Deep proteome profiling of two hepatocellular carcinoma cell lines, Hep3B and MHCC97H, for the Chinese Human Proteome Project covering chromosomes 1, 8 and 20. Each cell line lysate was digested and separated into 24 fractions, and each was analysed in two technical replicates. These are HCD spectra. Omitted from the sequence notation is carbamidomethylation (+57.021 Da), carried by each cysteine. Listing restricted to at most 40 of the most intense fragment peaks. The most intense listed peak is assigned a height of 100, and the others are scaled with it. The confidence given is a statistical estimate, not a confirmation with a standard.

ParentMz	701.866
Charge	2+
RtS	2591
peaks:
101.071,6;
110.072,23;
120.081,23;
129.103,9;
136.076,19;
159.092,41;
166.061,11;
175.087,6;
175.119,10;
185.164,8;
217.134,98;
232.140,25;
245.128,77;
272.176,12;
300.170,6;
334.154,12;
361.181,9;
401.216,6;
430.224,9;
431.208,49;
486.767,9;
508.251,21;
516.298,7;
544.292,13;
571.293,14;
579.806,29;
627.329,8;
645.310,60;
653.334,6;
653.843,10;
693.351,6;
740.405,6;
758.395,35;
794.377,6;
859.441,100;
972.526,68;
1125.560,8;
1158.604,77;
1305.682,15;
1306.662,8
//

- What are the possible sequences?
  {"PFWLTLHFEGR": "very high"}

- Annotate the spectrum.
  y1 (175.119), y2 (232.140), y3 (361.181), y4 (508.251), y5 (645.310), y6 (758.395), y7 (859.441), y7^2 (430.224), y8 (972.526), y8^2 (486.767), y9 (1158.604), y9^2 (579.806), y10 (1305.682), y10^2 (653.334), b2 (245.128), b3 (431.208), b4 (544.292), y9-NH3^2 (571.293), b5-H2O (627.329), a2 (217.134), a4 (516.298), parent-NH3^2 (693.351), internal WL-CO (272.176), internal WL (300.170), internal FW (334.154), internal WLT (401.216), immonium H (110.072), immonium F (120.081), immonium W (159.092)

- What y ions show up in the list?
  y1, y2, y3, y4, y5, y6, y7, y8, y9 and y10.

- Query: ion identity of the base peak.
  Peak at m/z 859.441, assigned y7: the last 7 residues (TLHFEGR), charge 1+.